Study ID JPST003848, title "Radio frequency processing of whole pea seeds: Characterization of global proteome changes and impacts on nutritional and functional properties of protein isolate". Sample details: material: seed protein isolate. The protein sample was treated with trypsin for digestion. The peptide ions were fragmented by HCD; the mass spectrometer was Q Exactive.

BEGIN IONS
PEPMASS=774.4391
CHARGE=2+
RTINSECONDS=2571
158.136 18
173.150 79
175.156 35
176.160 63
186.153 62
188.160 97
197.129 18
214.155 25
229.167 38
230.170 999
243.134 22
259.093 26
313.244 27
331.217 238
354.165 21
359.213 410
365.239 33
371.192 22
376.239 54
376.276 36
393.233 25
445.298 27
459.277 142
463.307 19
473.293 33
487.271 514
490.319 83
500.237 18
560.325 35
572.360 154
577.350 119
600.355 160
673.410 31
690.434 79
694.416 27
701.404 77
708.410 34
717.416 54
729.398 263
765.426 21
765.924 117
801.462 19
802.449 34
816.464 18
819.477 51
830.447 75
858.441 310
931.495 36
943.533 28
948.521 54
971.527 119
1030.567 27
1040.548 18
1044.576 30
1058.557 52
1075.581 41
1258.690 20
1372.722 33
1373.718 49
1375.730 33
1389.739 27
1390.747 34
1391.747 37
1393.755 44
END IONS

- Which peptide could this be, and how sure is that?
  [+229.1629]-EQIEELSK[+229.1629]N (confident)

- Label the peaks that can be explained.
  [(230.170, "whole tag"), (243.134, "IE internal"), (259.093, "EE internal"), (331.217, "a1"), (359.213, "b1"), (371.192, "QIE internal"), (445.298, "SK[+229.1629] internal"), (459.277, "a2"), (473.293, "y2-NH3"), (487.271, "b2"), (490.319, "y2"), (500.237, "QIEE internal"), (560.325, "y3-NH3"), (572.360, "a3"), (577.350, "y3"), (600.355, "b3"), (673.410, "y4-NH3"), (690.434, "y4"), (701.404, "a4"), (708.410, "b8^2+"), (729.398, "b4"), (765.426, "precursor-H2O^2+"), (765.924, "precursor-NH3^2+"), (801.462, "y5-H2O"), (802.449, "y5-NH3"), (819.477, "y5"), (830.447, "a5"), (858.441, "b5"), (931.495, "y6-NH3"), (943.533, "a6"), (948.521, "y6"), (971.527, "b6"), (1030.567, "a7"), (1040.548, "b7-H2O"), (1044.576, "y7-NH3"), (1058.557, "b7")]

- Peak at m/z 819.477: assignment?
  m/z: 819.477 | Ion: y5 | Description: the last 5 residues (ELSKN), charge 1+